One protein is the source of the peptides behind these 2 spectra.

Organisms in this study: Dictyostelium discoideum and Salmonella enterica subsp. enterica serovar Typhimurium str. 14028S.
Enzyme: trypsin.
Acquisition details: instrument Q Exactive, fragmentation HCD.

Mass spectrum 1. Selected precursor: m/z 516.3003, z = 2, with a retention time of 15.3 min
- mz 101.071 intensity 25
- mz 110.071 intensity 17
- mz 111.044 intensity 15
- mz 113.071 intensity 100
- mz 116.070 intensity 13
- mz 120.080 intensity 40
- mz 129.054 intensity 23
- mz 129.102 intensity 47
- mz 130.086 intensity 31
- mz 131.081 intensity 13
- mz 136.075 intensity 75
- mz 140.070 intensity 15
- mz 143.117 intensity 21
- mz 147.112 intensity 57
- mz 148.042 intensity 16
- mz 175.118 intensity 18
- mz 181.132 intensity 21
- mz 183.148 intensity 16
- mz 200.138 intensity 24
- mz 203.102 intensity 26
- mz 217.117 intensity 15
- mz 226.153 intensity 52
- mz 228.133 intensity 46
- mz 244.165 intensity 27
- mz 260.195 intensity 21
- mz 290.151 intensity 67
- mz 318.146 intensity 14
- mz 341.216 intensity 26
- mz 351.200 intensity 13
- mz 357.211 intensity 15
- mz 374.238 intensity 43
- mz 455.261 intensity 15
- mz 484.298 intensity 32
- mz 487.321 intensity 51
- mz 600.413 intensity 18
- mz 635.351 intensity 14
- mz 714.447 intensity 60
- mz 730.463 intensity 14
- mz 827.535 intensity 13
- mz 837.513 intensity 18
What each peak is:
ion	m/z
a2	290.15
y6	714.45
y1	147.11
y4	487.32
y1-H2O	129.10
y3	374.24
prec-CH4SO++	484.30
y1-NH3	130.09
y4++	244.17
int LNI	341.22
y2	260.20
int NILN	455.26
y3-NH3	357.21
b2	318.15
y7	827.54
Putative peptide: [Carbamidomethyl]-M[Oxidation]LNILNIK (good, 90%)

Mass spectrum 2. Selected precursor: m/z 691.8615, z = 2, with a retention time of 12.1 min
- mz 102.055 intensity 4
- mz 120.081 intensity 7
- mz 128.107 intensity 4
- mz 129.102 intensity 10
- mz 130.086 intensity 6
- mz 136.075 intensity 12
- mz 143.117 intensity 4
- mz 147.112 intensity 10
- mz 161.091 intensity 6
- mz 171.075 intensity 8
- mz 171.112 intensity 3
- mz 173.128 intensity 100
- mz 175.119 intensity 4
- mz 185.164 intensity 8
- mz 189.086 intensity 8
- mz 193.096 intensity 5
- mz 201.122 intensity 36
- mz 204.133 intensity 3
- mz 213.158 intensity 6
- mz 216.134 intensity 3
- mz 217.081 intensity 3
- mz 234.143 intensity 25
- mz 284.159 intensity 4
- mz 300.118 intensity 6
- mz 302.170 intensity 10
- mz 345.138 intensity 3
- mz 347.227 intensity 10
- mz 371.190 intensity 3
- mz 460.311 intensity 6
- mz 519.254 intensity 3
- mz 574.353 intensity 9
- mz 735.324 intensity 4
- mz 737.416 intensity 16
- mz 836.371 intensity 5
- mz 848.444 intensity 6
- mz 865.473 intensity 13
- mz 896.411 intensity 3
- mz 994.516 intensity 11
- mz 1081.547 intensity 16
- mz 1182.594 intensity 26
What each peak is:
ion	m/z
a2	173.13
b2	201.12
y10	1182.59
y2	234.14
y9	1081.55
y6	737.42
y7	865.47
immonium Y	136.08
y8	994.52
y3	347.23
b3	302.17
y1-H2O	129.10
y1	147.11
y5	574.35
int TS	189.09
int TS-H2O	171.08
y7-NH3	848.44
y1-NH3	130.09
int TS-CO	161.09
y4	460.31
immonium E	102.06
b3-H2O	284.16
int SE	217.08
int SEQ	345.14
y2-H2O	216.13
b4-H2O	371.19
int QYNL	519.25
Putative peptide: SITSEQYNLISK (firm, 99%)

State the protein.
V-type proton ATPase subunit H (vatH, Q8MML6, Dictyostelium discoideum).

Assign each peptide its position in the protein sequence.
SITSEQYNLISK (39-50), MLNILNIK (292-299).

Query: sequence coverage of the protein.
Of the 445 residues in the protein, the peptides cover 20, or 4%.